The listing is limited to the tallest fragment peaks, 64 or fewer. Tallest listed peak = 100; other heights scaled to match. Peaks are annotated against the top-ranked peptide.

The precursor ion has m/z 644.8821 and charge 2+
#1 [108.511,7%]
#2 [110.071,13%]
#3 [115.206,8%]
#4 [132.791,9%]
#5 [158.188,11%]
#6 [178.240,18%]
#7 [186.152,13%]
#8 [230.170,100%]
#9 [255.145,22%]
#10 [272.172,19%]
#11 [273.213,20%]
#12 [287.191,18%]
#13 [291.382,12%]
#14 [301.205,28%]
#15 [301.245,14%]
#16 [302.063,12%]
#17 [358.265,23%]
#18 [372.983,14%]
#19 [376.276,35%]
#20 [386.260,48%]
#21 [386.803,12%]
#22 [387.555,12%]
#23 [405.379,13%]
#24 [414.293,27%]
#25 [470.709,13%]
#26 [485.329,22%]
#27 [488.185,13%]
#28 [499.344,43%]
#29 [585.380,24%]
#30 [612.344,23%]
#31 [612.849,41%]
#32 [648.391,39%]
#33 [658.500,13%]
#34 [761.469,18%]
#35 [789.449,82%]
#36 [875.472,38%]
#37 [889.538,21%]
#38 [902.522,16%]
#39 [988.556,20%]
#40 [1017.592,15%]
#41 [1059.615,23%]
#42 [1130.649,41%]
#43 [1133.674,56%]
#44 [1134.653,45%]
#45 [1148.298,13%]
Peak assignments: 230.170 (cleaved tag), 648.391 (b4), 875.472 (y7), 301.205 (b1), 414.293 (b2), 485.329 (b3), 255.145 (y2-17), 889.538 (b6), 988.556 (y8), 273.213 (a1), 272.172 (y2), 761.469 (b5), 1017.592 (b7)
Candidates, best first:
* (tmt)-AIAYLQQPR, very strong
Modifications: a TMT 6/10/11-plex tag on the N-terminus; Molecular formula: C56[13C]4H98N15[15N]O15; Error: -0.4 ppm; Matched intensity: 35%; Bond coverage: 7 of 8; Source protein: Trifunctional purine biosynthetic protein adenosine-3 (GART, A0ABI7YY15); Organism: Felis catus

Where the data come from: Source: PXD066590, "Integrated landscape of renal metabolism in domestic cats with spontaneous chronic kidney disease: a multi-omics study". Sample: Felis catus. The sample: material: kidney medulla. Peptides were generated by digestion with trypsin. Analysis was carried out on Orbitrap Fusion Lumos.